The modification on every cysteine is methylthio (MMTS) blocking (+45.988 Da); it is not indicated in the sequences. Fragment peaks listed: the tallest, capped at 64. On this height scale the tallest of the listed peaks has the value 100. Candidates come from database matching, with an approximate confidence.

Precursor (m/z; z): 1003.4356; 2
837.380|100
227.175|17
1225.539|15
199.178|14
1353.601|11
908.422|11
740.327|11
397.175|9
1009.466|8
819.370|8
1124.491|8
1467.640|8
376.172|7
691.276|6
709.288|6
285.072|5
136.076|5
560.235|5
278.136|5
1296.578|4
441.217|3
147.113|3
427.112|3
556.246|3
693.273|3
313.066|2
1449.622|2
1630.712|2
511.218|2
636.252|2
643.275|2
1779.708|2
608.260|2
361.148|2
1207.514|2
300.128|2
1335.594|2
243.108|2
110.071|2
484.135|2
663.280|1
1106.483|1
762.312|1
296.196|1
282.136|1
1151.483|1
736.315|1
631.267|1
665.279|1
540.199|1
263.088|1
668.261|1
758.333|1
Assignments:
  147.113 y1+
  441.217 y3+
  556.246 y4+
  643.275 y5+
  740.327 y6+
  837.380 y7+
  908.422 y8+
  1009.466 y9+
  1124.491 y10+
  1225.539 y11+
  1296.578 y12+
  1353.601 y13+
  1467.640 y14+
  1630.712 y15+
  1779.708 y16+
  227.175 b2+
  376.172 b3+
  819.370 y7-H2O+
  1106.483 y10-H2O+
  1335.594 y13-H2O+
  1449.622 y14-H2O+
  636.252 b5-NH3+
  693.273 b6-NH3+
  1151.483 b11-H2O+
  199.178 a2+
  243.108 int NGA
  263.088 int LC
  285.072 int CY-CO
  313.066 int CY
  397.175 int PPSD
  427.112 int CYN
  484.135 int CYNG
  560.235 int PPSDY
  691.276 int PPSDYM
  136.076 imm(Y)
Suggested sequence: LLCYNGATDTAPPSDYMK - very high, 99%
Modifications: only the fixed ones
Elemental formula: C86H132N20O29S3
Theoretical neutral mass: 2004.8631 Da
Precursor error: -3.2 ppm
Share of listed intensity explained: 90%
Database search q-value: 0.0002
Protein match: Transferrin-like domain-containing protein (EOD39_7237, A0A662YXR3)
Measured neutral mass: 2004.857 Da

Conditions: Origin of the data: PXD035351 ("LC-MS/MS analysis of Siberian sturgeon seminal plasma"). Organism(s): Acipenser baerii. Seminal plasma by double centrifugation, 3 kDa concentration; TCEP reduction, MMTS alkylation, trypsin digestion, HLB desalting; Evosep One with C18 column, Orbitrap Exploris 480 DDA HCD, four MS1 ranges (350-600, 600-800, 800-1400, 350-1400 m/z). The sample: material: seminal plasma; treatment: LH-RH injection. Digestion enzyme: trypsin. Run on Orbitrap Exploris 480.